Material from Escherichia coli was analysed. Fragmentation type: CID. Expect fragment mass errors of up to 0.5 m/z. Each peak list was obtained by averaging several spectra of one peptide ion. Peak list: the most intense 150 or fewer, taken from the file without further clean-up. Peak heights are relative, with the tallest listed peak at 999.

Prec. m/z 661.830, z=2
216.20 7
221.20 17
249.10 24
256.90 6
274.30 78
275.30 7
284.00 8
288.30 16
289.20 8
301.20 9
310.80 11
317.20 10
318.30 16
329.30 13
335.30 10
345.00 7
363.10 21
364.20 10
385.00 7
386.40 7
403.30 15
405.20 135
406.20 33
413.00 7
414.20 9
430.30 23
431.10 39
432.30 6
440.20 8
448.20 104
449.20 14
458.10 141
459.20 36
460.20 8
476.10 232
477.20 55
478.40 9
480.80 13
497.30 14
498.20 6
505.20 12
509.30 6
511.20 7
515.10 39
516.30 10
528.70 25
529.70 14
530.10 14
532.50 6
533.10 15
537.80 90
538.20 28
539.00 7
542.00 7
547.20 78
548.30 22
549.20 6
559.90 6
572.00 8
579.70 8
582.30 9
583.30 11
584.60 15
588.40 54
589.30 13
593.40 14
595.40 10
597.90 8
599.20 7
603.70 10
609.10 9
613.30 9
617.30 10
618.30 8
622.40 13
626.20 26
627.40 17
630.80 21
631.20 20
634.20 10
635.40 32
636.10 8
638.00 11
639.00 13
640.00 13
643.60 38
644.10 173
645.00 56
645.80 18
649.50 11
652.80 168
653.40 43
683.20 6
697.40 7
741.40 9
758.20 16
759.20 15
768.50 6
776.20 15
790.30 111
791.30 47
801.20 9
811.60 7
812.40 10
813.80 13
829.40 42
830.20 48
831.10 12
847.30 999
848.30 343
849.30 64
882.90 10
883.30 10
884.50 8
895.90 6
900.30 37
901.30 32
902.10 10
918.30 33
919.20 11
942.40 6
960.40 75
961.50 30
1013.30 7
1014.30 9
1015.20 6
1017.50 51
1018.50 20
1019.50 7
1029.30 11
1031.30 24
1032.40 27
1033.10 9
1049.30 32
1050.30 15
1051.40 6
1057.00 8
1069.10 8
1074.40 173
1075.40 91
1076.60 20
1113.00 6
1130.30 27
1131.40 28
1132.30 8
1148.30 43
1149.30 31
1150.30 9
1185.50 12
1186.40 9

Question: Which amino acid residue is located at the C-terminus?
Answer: Arginine (R).

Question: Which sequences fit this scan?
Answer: FTGGIGENAAMVR
Confidence in the match: 99%
Also possible: -

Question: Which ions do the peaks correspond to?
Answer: 847.30 (y_8) | 848.30 (y_8 iso1) | 476.10 (y_4 or b_5) | 644.10 (b_7-H2O or y_6-NH3) | 1074.40 (y_11) | 652.80 (precursor-H2O^2) | 458.10 (b_5-H2O or y_4-H2O) | 405.20 (y_3) | 790.30 (y_7) | 448.20 (a_5) | 1075.40 (y_11 iso1) | 537.80 (y_11^2) | 547.20 (y_5) | 960.40 (y_9) | 588.40 (y_12^2) | 1017.50 (y_10) | 791.30 (y_7 iso1) | 1148.30 (b_12) | 515.10 (b_6-H2O) | 900.30 (b_10-H2O) | 406.20 (y_3 iso1) | 918.30 (b_10) | 1049.30 (b_11) | 1149.30 (b_12 iso1) | 961.50 (y_9 iso1) | 1131.40 (b_12-NH3) | 1032.40 (b_11-NH3) | 1130.30 (b_12-H2O) | 1031.30 (b_11-H2O) | 249.10 (b_2) | 548.30 (y_5 iso1) | 363.10 (b_4) | 1018.50 (y_10 iso1) | 1050.30 (b_11 iso1) | 919.20 (b_10 iso1) | 1132.30 (b_12-NH3 iso1)

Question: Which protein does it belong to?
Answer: Acetate kinase (ackA, P0A6A3), residues 330 to 342.